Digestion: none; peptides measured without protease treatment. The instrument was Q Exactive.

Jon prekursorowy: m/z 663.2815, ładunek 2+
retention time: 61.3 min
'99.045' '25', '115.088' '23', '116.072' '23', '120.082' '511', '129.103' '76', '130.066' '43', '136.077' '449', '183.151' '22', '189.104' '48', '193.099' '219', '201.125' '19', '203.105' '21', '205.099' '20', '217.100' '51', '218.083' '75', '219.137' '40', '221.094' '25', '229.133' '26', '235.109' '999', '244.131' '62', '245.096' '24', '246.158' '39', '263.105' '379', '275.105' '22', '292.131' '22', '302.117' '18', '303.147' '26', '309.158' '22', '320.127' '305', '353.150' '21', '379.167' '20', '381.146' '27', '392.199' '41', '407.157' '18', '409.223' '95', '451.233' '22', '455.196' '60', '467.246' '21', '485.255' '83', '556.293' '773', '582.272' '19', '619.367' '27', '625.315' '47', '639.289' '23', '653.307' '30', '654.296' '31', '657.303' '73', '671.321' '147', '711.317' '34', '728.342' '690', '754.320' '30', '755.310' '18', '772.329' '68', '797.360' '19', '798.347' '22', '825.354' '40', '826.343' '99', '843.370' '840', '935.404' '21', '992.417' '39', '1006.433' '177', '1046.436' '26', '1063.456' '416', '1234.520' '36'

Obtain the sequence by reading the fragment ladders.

Neutral mass 1324.548 Da (precursor m/z 663.2815, 2+).

y ladder from the C-terminus, baseline water + proton = 19.018:
y2 246.158: +227.140 = a gap that could be A + R, or L/I + N, or Q + V
y3 409.223: +163.065 = Y
y4 556.293: +147.070 = F
y5 671.321: +115.028 = D
y6 728.342: +57.021 = G
y7 843.370: +115.028 = D
y8 1006.433: +163.063 = Y
y9 1063.456: +57.023 = G
Between the last y ion and the whole peptide (MH+): 262.10 = a gap that could be D + F, or M + M

b series (read from the N-terminus; start 1.007, a proton):
b2 263.105: +262.098 = a gap that could be D + F, or M + M
b3 320.127: +57.022 = G

Together the steps give <gap 262.098>GYDGDFY<gap 227.140>, with each open stretch written as its mass.

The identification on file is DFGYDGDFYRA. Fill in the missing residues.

Gap 262.098 -> DF (262.095)
Gap 227.140 -> RA (227.138)
The peptide's calculated mass is 1324.536 Da.

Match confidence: fairly high
Peak annotations: y2 (246.158); y3 (409.223); y4 (556.293); y5 (671.321); y6 (728.342); y7 (843.370); y8 (1006.433); y9 (1063.456); b2 (263.105); b3 (320.127); y2-17 (229.133); y3-17 (392.199); y5-18 (653.307); y5-17 (654.296); y6-17 (711.317); y7-18 (825.354); y7-17 (826.343); y9-17 (1046.436); b2-18 (245.096); b3-18 (302.117); a2 (235.109); a3 (292.131); internal-GY-28 (193.099); internal-FG (205.099); internal-GY (221.094); internal-FYR (467.246); internal-DFYR (582.272); imm. F (120.082); imm. Y (136.077)